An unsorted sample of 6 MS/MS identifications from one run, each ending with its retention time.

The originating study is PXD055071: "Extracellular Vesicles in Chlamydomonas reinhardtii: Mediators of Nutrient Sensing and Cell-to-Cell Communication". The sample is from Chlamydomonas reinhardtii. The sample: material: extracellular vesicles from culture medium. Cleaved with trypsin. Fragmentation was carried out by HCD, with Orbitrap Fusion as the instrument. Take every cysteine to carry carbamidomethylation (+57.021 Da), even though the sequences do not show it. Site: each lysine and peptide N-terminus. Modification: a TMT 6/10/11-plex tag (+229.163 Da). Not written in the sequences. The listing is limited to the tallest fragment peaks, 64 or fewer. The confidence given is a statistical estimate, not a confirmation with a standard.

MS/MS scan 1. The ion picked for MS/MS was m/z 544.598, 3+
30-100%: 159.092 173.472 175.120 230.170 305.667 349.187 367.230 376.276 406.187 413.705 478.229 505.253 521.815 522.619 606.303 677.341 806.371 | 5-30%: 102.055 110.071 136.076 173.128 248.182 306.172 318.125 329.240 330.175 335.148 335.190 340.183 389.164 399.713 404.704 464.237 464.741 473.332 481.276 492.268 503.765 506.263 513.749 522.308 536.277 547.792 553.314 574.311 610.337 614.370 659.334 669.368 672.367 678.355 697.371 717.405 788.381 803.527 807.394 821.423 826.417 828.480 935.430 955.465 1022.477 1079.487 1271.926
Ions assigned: 102.06 [immonium E], 110.07 [immonium H], 159.09 [immonium W], 175.12 [y1], 230.17 [intact tag], 305.67 [b3 2+], 318.13 [y2-NH3], 335.15 [y2], 340.18 [b4-H2O 2+], 349.19 [b4 2+], 367.23 [b1], 389.16 [y3-NH3], 404.70 [b5-H2O 2+], 406.19 [y3], 413.71 [b5 2+], 478.23 [b6 2+], 505.25 [y4], 513.75 [b7 2+], 553.31 [b2], 606.30 [y5], 610.34 [b3], 659.33 [y6-H2O], 669.37 [a4], 677.34 [y6], 697.37 [b4], 788.38 [y7-H2O], 806.37 [y7], 826.42 [b5], 935.43 [y8], 955.47 [b6], 1022.48 [y9], 1079.49 [y10]
Peptide call: HWGSEEATVACR
Estimated confidence: 99%
RT (min): 11.6

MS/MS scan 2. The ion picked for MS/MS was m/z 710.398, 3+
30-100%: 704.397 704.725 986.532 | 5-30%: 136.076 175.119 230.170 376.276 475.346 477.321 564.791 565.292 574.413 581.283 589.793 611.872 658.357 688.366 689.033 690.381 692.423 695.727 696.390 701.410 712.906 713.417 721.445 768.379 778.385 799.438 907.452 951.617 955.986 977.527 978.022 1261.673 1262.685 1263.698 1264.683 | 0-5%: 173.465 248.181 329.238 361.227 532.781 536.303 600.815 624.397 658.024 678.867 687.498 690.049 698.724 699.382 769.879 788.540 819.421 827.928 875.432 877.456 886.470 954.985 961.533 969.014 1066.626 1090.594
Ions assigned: 136.08 [immonium Y], 230.17 [intact tag], 376.28 [y1], 475.35 [y2], 574.41 [y3], 581.28 [b8-NH3 2+], 589.79 [b8 2+], 611.87 [y8 2+], 687.50 [y4], 688.37 [b4-NH3], 704.40 [precursor-H2O 3+], 704.73 [precursor-NH3 3+], 712.91 [y10 2+], 769.88 [b11-NH3 2+], 778.39 [b11 2+], 788.54 [y5], 819.42 [b12-NH3 2+], 827.93 [b12 2+], 877.46 [b13 2+], 907.45 [b6], 951.62 [y6], 1066.63 [y7]
Peptide call: FRGDSDRDYTLVVK
Estimated confidence: 99%
RT (min): 19.9

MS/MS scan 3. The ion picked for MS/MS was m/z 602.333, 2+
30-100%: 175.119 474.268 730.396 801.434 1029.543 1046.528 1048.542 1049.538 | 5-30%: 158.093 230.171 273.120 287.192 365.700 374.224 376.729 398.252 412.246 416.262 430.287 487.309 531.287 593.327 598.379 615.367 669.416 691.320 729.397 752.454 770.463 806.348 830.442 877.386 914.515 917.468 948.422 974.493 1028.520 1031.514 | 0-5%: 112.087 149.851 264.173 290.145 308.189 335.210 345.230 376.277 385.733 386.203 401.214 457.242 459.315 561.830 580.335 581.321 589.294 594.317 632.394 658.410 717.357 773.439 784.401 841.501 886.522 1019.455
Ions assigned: 112.09 [immonium R-NH3], 158.09 [y1-NH3], 175.12 [y1], 230.17 [intact tag], 273.12 [y2-NH3], 287.19 [b1], 290.15 [y2], 374.22 [b2], 386.20 [y3-NH3], 457.24 [y4-NH3], 459.32 [a3], 474.27 [y4], 487.31 [b3], 589.29 [y5], 593.33 [precursor-H2O 2+], 615.37 [b4], 717.36 [y6], 730.40 [b5], 773.44 [a6], 784.40 [b6-NH3], 801.43 [b6], 830.44 [y7], 886.52 [a7], 914.52 [b7], 917.47 [y8], 1029.54 [b8]
Peptide call: GSLQDALDR
Estimated confidence: 98%
RT (min): 15.9

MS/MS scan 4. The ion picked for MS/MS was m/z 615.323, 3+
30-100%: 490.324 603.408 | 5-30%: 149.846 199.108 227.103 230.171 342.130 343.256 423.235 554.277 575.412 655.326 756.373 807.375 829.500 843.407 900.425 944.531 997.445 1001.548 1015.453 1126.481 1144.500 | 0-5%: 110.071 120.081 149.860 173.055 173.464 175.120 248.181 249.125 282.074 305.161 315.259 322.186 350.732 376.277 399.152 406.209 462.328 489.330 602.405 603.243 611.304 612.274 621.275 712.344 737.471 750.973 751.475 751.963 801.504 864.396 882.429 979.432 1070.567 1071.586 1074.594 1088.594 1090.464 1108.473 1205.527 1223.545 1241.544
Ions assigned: 120.08 [immonium F], 173.06 [DG internal], 175.12 [y1], 199.11 [PE-CO internal], 227.10 [PE internal], 230.17 [intact tag], 249.13 [TF internal], 305.16 [y2-NH3], 315.26 [a1], 322.19 [y2], 342.13 [PED internal], 343.26 [b1], 399.15 [PEDG internal], 406.21 [y3-NH3], 423.24 [y3], 462.33 [a2], 490.32 [b2], 554.28 [y4], 575.41 [a3], 603.41 [b3], 612.27 [y11-H2O 2+], 621.28 [y11 2+], 655.33 [y5], 756.37 [y6], 801.50 [a5], 829.50 [b5], 843.41 [y7], 900.43 [y8], 944.53 [b6], 997.45 [y9-H2O], 1001.55 [b7], 1015.45 [y9], 1070.57 [b8-H2O], 1088.59 [b8], 1126.48 [y10-H2O], 1144.50 [y10], 1223.55 [y11-H2O], 1241.54 [y11]
Peptide call: LFLPEDGSTTMTFR
Estimated confidence: 99%
RT (min): 31.9

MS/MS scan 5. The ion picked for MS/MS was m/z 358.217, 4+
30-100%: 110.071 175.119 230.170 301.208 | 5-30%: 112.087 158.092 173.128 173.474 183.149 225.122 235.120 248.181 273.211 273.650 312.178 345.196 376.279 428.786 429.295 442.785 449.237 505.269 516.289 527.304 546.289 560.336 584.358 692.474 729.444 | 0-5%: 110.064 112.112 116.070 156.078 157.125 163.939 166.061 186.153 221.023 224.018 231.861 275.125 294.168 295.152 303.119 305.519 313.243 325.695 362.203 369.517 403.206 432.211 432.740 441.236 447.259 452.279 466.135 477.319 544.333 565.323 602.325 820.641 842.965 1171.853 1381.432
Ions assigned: 110.07 [immonium H], 112.09 [immonium R-NH3], 158.09 [y1-NH3], 175.12 [y1], 225.12 [y3 2+], 230.17 [intact tag], 235.12 [PH internal], 273.21 [a1], 273.65 [y4 2+], 275.13 [HH internal], 294.17 [y2-H2O], 295.15 [y2-NH3], 301.21 [b1], 312.18 [y2], 432.21 [y3-NH3], 442.79 [b4 2+], 449.24 [y3], 452.28 [y5 2+], 527.30 [b3], 546.29 [y4], 565.32 [y7 2+], 584.36 [PEK internal]
Peptide call: APEKPHHR
Estimated confidence: 99%
RT (min): 5.1

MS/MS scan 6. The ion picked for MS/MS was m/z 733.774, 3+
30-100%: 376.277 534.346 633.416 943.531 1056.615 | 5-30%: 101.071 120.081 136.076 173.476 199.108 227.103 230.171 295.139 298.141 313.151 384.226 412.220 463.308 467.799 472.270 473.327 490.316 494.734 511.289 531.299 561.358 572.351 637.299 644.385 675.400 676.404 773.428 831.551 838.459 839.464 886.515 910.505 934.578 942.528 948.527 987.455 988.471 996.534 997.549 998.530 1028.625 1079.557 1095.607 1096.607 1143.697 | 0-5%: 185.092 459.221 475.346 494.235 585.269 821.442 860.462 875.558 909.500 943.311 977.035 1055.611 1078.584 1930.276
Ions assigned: 101.07 [immonium Q], 185.09 [PS internal], 230.17 [intact tag], 295.14 [PSQ-H2O internal], 313.15 [PSQ internal], 376.28 [y1], 412.22 [PSQV internal], 463.31 [y2], 511.29 [PSQVV internal], 531.30 [b3], 534.35 [y3], 572.35 [y9 2+], 633.42 [y4], 644.39 [b4], 773.43 [b5], 831.55 [y6], 886.52 [b6], 943.53 [b7], 1028.63 [y8-H2O], 1056.62 [b8], 1143.70 [y9]
Peptide call: VSDIELGIPSQVVVASK
Estimated confidence: 99%
RT (min): 32.7